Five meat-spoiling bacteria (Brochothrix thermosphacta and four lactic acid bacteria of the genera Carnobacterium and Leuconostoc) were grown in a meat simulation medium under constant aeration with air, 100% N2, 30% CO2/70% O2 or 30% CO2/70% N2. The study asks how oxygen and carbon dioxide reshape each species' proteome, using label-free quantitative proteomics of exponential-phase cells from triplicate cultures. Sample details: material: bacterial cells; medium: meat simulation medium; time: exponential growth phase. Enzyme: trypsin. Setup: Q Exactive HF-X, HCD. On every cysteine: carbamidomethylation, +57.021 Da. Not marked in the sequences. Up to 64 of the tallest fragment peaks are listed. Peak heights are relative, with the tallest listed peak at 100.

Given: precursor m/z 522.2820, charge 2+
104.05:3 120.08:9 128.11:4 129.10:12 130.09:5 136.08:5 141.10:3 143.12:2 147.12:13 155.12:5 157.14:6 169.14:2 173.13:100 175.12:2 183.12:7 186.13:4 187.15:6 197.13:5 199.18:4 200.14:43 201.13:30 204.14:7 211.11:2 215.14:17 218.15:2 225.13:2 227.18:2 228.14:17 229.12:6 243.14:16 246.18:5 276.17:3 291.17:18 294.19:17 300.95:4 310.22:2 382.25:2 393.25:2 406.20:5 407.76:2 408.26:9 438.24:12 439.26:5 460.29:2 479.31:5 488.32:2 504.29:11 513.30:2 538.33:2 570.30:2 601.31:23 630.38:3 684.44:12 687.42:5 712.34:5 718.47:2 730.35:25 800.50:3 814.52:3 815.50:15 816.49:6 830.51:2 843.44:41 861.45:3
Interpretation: SIIEYFSGK - secure
Precursor error: +15.3 ppm
Cleavages seen: 7 of 8
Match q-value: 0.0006
Protein: Uridine kinase (udk, A0A1D2KAC8)
Location: 24-32
Observed mass: 1042.549 Da
Residues whose order the peaks leave open: S1-I2
Peak labels:
104.05 3 ?
120.08 9 immonium F
128.11 4 ?
129.10 12 y1-18
130.09 5 y1-17
136.08 5 immonium Y
141.10 3 ?
143.12 2 ?
147.12 13 y1
155.12 5 ?
157.14 6 ?
169.14 2 ?
173.13 100 a2
175.12 2 ?
183.12 7 b2-18
186.13 4 y2-18
187.15 6 ?
197.13 5 ?
199.18 4 internal II-28
200.14 43 ?
201.13 30 b2
204.14 7 y2
211.11 2 y4-17(2+)
215.14 17 internal IE-28
218.15 2 ?
225.13 2 internal IE-18
227.18 2 internal II
228.14 17 ?
229.12 6 ?
243.14 16 internal IE
246.18 5 ?
276.17 3 ?
291.17 18 y3
294.19 17 ?
300.95 4 ?
310.22 2 ?
382.25 2 ?
393.25 2 ?
406.20 5 internal IEY
407.76 2 ?
408.26 9 ?
438.24 12 y4
439.26 5 ?
460.29 2 ?
479.31 5 ?
488.32 2 ?
504.29 11 ?
513.30 2 ?
538.33 2 ?
570.30 2 ?
601.31 23 y5
630.38 3 ?
684.44 12 ?
687.42 5 ?
712.34 5 y6-18
718.47 2 ?
730.35 25 y6
800.50 3 ?
814.52 3 ?
815.50 15 ?
816.49 6 ?
830.51 2 ?
843.44 41 y7
861.45 3 ?